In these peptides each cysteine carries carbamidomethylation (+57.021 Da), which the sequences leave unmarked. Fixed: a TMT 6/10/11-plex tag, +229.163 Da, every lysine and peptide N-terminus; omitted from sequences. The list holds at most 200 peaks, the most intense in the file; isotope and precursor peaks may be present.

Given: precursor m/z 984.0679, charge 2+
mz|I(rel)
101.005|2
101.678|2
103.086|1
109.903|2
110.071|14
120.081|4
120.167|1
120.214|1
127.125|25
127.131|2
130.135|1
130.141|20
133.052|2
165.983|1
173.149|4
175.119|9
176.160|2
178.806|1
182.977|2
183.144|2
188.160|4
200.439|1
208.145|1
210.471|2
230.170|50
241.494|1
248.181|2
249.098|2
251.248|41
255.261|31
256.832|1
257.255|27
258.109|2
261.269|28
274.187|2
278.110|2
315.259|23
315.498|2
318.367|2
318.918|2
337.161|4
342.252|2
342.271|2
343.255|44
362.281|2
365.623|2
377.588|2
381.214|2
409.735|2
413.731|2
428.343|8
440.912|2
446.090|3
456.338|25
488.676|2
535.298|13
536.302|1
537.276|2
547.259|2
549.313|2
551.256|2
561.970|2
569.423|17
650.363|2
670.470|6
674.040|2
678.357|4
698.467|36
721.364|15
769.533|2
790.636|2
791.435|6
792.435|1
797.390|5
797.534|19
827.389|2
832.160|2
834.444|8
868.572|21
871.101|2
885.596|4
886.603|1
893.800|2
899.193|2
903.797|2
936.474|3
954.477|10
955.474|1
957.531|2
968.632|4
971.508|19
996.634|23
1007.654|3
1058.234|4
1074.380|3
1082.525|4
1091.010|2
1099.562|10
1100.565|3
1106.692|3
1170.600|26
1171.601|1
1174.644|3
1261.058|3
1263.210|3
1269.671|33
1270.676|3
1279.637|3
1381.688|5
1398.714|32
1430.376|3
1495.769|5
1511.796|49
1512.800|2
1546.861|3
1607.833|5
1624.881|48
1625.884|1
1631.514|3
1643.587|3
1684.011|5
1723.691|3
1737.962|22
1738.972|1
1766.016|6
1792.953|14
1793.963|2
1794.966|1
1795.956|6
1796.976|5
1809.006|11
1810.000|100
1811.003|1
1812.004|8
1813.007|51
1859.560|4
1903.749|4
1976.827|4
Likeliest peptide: LILEVAQHLGENFVR (prob. 0.99)
Chemical formula: C87[13C]4H148N23[15N]O24
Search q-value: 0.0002
From protein: ATP synthase subunit beta (MGAL_10B034457, A0A8B6H7T7)
Position in protein: 121-135
Species: Mytilus galloprovincialis
Observed mass: 1966.121 Da
Matched peaks:
- 110.071: imm. H
- 120.081: imm. F
- 127.125: reporter ion
- 127.131: reporter ion
- 130.135: reporter ion
- 130.141: reporter ion
- 175.119: y1
- 230.170: intact tag
- 274.187: y2
- 315.259: a1
- 337.161: int(AQH)
- 343.255: b1
- 428.343: a2
- 456.338: b2
- 535.298: y4
- 536.302: y4+i
- 569.423: b3
- 670.470: a4
- 698.467: b4
- 721.364: y6
- 797.534: b5
- 834.444: y7
- 868.572: b6
- 954.477: y8-NH3
- 955.474: y8-NH3+i
- 968.632: a7
- 971.508: y8
- 996.634: b7
- 1099.562: y9
- 1100.565: y9+i
- 1170.600: y10
- 1171.601: y10+i
- 1269.671: y11
- 1270.676: y11+i
- 1381.688: y12-NH3
- 1398.714: y12
- 1511.796: y13
- 1512.800: y13+i
- 1624.881: y14
- 1625.884: y14+i

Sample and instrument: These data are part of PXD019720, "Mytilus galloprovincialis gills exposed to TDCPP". In terms of species, the sample is from Mytilus galloprovincialis. Experimental condition: run type: fraction series; material: gills; mixed conditions: control, solvent control (acetone) and TDCPP 10 µg/L at 7 and 28 days; extract: high pH reversed-phase peptide fraction; fraction: fraction 7. The sample was digested using trypsin. Analysis was carried out on LTQ Orbitrap Elite.